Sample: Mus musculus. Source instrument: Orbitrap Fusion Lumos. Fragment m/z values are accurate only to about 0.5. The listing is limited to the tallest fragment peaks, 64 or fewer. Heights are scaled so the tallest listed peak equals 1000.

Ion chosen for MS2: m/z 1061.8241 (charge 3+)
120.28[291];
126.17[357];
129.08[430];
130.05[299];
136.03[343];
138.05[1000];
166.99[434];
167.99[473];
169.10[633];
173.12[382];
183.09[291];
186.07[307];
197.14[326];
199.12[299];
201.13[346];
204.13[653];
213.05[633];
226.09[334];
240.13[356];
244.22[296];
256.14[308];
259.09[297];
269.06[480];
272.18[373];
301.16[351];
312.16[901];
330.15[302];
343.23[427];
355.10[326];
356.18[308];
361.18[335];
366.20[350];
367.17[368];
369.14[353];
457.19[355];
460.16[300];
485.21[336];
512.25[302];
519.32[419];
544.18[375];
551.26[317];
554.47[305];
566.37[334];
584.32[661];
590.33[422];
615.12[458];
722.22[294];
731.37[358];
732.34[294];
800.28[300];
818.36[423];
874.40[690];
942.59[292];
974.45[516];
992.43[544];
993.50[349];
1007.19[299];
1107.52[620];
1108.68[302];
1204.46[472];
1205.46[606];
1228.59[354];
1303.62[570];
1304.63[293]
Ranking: unidentified